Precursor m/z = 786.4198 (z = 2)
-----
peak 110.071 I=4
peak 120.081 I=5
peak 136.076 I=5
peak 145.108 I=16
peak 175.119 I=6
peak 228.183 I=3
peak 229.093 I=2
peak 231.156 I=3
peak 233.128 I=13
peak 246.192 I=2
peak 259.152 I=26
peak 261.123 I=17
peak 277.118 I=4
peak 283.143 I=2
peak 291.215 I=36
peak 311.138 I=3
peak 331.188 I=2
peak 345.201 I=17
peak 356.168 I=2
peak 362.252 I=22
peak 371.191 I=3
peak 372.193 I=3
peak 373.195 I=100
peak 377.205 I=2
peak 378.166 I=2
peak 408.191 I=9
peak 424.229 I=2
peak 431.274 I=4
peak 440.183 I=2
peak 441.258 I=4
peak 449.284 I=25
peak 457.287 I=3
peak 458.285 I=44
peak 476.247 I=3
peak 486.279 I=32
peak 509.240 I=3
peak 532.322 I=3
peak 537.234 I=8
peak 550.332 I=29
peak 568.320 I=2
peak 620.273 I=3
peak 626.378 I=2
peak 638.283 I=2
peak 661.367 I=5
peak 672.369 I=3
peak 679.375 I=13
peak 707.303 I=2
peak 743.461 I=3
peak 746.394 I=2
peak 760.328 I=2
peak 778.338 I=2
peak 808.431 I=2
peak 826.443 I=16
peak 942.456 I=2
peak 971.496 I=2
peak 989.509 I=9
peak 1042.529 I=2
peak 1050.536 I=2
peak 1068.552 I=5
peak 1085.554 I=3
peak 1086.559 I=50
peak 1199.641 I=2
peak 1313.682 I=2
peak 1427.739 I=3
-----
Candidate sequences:
- [iTRAQ4plex]-NNIPYFETSAK[iTRAQ4plex] [very high]
Calculated mass: 1570.8235 Da | Precursor mass error: +1.0 ppm | Intensity explained: 89% | Cleavages seen: 10 of 10 | Protein's organism: Mus musculus | Order not shown by the fragments: none
Explained peaks: 291.215: y1 +K[iTRAQ4plex] | 362.252: y2 +A | 449.284: y3 +S | 550.332: y4 +T | 679.375: y5 +E | 826.443: y6 +F | 989.509: y7 +Y | 1086.559: y8 +P | 1199.641: y9 +I | 1313.682: y10 +N | 259.152: b1 +[iTRAQ4plex]-N | 373.195: b2 +N | 486.279: b3 +I | 746.394: b5 +PY | 431.274: y3-H2O | 532.322: y4-H2O | 661.367: y5-H2O | 331.188: y5-H2O++ | 808.431: y6-H2O | 971.496: y7-H2O | 1068.552: y8-H2O | 356.168: b2-NH3 | 231.156: a1 | 345.201: a2 | 458.285: a3 | 233.128: internal PY-CO | 261.123: internal PY | 277.118: internal FE | 283.143: internal YF-CO | 311.138: internal YF | 378.166: internal FET | 408.191: internal PYF | 440.183: internal YFE | 537.234: internal PYFE | 638.283: internal PYFET | 120.081: imm(F) | 136.076: imm(Y) | 145.108: intact tag

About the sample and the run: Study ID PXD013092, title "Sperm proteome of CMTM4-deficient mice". The sample was taken from Mus musculus. Recorded for this sample: material: sperm; itraq mix: Cmtm4 knockout and wild type. enzyme=trypsin. These spectra were measured on Q Exactive.